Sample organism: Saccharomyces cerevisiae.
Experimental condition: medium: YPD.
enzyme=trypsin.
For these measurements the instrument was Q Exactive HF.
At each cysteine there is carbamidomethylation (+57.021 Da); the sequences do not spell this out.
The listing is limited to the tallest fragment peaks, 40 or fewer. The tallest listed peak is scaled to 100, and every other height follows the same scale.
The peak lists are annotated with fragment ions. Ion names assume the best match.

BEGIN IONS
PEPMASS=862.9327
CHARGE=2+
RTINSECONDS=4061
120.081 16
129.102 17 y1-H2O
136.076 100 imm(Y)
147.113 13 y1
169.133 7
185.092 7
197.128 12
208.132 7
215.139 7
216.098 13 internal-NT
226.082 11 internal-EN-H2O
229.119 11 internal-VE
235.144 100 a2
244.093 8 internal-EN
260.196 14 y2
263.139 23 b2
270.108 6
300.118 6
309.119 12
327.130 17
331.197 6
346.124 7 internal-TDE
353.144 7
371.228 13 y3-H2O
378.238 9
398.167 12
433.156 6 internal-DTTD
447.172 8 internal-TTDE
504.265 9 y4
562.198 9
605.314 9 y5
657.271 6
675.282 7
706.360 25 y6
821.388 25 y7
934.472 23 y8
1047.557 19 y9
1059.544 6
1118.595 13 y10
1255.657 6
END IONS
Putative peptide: YVENTALLDTTDEIK (99%)
Molecular formula: C75H121N17O29
Cleavages seen: 10 of 14
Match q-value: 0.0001
Protein's organism: Saccharomyces cerevisiae
Neutral mass: 1723.851 Da
Residues the ladder does not order: Y1-V2, E3-T5, D12-E13